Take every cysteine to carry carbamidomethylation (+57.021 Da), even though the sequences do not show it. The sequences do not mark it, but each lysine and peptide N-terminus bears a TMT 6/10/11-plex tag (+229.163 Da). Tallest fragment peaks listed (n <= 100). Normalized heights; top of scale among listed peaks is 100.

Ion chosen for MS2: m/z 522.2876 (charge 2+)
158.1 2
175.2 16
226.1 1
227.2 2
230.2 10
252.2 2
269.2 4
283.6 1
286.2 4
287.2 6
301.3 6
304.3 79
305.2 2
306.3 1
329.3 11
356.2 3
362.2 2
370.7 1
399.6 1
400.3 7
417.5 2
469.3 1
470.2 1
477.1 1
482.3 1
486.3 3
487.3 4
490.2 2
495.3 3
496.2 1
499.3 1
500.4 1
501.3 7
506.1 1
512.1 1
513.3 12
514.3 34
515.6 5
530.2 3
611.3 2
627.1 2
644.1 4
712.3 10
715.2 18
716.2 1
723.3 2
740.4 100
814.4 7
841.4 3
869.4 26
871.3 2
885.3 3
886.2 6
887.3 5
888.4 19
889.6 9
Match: VANPEER (confidence 99%)
Mods: only the fixed ones; Monoisotopic mass: 1042.5610 Da; Cleavages seen: 6 of 6; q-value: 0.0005; From protein: Formimidoyltransferase-cyclodeaminase (PAPYR_10839, A0ABQ8U6W1); Species: Paratrimastix pyriformis
Peak annotations: 158.1 y(1)-NH3; 175.2 y(1); 286.2 y(2)-H2O; 287.2 y(2)-NH3; 301.3 a(1); 304.3 y(2); 329.3 b(1); 400.3 b(2); 486.3 a(3); 513.3 parent-H2O 2+; 514.3 b(3); 530.2 y(4); 611.3 b(4); 712.3 a(5); 715.2 y(6); 716.2 y(6) M+1; 740.4 b(5); 841.4 a(6); 869.4 b(6)

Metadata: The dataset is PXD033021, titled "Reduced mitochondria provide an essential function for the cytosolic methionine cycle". The sample is from Paratrimastix pyriformis. Sample conditions: material: cells; tmt channels: differential centrifugation subcellular fractions (LOPIT). Digestion enzyme: trypsin. Instrument = Orbitrap Fusion; fragmentation = CID. MS2 resolution: low (0.5 m/z tolerance).